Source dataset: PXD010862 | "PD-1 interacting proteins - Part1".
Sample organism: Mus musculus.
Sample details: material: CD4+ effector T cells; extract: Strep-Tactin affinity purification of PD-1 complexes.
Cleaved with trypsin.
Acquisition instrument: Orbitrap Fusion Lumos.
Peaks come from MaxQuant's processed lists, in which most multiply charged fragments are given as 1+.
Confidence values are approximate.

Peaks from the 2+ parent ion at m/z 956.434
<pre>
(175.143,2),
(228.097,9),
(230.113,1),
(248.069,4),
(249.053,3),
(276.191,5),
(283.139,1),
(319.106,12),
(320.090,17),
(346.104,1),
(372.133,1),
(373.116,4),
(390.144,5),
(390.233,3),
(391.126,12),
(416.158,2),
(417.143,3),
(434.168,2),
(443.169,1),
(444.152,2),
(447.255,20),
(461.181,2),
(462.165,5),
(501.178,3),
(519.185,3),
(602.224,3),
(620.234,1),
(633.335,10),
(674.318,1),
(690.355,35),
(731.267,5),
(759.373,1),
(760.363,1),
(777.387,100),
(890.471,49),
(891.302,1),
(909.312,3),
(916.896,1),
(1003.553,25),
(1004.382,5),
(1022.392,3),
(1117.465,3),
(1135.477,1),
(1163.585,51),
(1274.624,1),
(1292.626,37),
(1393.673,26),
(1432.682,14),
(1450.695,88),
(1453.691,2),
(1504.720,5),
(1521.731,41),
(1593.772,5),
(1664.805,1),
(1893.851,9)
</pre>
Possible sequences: unassigned